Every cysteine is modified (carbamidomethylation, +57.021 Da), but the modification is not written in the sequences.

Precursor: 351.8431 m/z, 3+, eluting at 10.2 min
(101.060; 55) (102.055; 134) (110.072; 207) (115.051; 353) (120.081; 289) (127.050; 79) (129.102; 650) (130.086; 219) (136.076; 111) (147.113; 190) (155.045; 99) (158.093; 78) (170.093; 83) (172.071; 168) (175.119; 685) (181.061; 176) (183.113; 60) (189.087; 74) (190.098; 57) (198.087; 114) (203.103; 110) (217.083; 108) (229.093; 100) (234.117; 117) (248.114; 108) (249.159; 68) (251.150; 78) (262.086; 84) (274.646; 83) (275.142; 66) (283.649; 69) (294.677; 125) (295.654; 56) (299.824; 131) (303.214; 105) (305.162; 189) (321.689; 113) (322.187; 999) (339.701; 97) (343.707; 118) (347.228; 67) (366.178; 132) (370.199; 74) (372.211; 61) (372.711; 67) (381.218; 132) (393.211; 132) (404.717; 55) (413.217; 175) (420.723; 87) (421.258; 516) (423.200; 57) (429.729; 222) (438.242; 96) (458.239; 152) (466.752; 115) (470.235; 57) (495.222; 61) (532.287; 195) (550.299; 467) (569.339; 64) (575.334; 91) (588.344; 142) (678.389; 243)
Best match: GGNM[Oxidation]KEVFR (0.99)
Mods: oxidation on M4
Formula: C44H72N14O14S
Monoisotopic mass: 1052.5073 Da
Precursor error: +0.1 ppm
Precursor neutral mass: 1052.507 Da
Residues the ladder does not order: none
Assignments: immonium E = 102.055, b2 = 115.051, immonium F = 120.081, y1-NH3 = 158.093, internal GN = 172.071, y1 = 175.119, b3 = 229.093, internal NM[Oxidation] = 262.086, y2-NH3 = 305.162, y2 = 322.187, y5²⁺ = 339.701, y6-CH4SO²⁺ = 381.218, y6²⁺ = 413.217, y3 = 421.258, y7-CH4SO²⁺ = 438.242, y7²⁺ = 470.235, y4-H2O = 532.287, y4 = 550.299, y5 = 678.389

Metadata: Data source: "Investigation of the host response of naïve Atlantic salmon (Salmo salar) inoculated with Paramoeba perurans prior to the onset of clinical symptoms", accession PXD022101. Organism(s): Salmo salar. Recorded for this sample: material: blood serum. Proteins were proteolysed with trypsin. Spectra were recorded on Q Exactive using HCD fragmentation.